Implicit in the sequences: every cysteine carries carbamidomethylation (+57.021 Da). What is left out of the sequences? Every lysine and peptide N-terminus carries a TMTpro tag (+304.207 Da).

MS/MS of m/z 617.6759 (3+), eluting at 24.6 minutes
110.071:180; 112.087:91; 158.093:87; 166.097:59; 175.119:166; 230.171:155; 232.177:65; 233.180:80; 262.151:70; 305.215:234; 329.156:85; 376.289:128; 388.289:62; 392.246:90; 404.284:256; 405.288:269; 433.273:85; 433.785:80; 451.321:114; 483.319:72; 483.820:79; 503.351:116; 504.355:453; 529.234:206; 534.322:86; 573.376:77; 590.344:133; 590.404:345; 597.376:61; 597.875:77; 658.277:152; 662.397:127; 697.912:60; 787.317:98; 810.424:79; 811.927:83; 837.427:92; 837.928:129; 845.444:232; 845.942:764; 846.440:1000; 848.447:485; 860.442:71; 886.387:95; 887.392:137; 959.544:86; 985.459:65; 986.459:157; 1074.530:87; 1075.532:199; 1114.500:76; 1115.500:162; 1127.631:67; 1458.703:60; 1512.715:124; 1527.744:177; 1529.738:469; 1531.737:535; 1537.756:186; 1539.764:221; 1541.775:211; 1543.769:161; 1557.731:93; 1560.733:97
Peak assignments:
112.09	imm. R-NH3
158.09	y1-NH3
175.12	y1
305.22	tag ion
329.16	y3
433.79	b2++
483.32	b3++
483.82	b3++ isotope
529.23	y5
597.38	b5++
597.88	b5++ isotope
658.28	y6
787.32	y7
886.39	y8
985.46	y9
1114.50	y10
ID: KEVVEEAEN(-nh3)GR
Certainty: 40%
Precursor neutral mass: 1850.006 Da

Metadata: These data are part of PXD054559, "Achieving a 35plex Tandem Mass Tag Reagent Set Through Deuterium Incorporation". The specimen is from Homo sapiens. The sample: material: cells. Protease used: trypsin. MS/MS fragmentation: HCD.